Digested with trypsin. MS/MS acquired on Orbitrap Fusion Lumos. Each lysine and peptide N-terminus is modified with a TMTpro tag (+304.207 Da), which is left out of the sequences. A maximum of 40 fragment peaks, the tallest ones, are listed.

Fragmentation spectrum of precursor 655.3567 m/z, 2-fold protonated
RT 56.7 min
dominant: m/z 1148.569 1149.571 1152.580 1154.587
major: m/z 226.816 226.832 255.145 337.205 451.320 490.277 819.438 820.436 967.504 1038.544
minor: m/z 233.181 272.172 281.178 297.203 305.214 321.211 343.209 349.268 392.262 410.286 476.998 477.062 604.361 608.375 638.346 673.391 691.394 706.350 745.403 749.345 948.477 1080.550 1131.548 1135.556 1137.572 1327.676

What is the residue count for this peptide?
9 residues long.

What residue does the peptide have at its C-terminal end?
Arginine (R)

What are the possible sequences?
GQ[+0.9840]ISEFAPR, probability 99%

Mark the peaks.
255.145 y2-NH3, 272.172 y2, 305.214 cleaved tag, 343.209 y3, 490.277 y4, 604.361 b3, 691.394 b4, 706.350 y6, 819.438 y7, 820.436 b5, 948.477 y8, 967.504 b6, 1038.544 b7